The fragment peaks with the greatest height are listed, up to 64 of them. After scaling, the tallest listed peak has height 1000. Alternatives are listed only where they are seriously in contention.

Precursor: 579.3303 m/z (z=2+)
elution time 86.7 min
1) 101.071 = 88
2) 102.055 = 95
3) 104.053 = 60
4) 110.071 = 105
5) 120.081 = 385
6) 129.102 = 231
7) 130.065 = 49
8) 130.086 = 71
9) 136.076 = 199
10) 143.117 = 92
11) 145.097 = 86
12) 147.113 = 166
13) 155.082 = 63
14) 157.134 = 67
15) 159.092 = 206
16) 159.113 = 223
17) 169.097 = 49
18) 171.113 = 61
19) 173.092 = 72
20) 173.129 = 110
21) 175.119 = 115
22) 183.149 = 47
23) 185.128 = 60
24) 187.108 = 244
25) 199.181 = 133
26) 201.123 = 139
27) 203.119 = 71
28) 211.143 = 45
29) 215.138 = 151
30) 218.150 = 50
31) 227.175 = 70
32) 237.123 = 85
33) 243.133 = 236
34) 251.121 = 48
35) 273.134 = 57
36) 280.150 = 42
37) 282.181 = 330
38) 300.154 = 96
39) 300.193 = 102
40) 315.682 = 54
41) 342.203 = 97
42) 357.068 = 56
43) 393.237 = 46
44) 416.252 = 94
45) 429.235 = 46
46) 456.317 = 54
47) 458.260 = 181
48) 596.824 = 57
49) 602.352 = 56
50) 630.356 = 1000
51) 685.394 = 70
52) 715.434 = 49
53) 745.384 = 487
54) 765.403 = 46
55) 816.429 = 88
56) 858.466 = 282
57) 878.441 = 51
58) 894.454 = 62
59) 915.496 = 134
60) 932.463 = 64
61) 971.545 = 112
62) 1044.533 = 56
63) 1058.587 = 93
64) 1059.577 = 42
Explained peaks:
159.11: a2
169.10: b2-H2O
175.12: y1
187.11: b2
282.18: b3-H2O
300.19: b3
315.68: y6++
342.20: internal LLD
429.24: internal SLLD
630.36: y6
745.38: y7
858.47: y8
971.55: y9
1058.59: y10
Possible sequences:
- VSLLDPSASIR (prob. 0.99)
PTMs: none | Monoisotopic mass: 1156.6452 Da | Error: +0.7 ppm | Measured neutral mass: 1156.646 Da | Stretches of unproven order: P6-I10

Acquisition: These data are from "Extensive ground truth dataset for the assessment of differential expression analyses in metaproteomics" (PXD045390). Proteolysis: trypsin. The measurements used Orbitrap Exploris 480 as the mass spectrometer and HCD for fragmentation.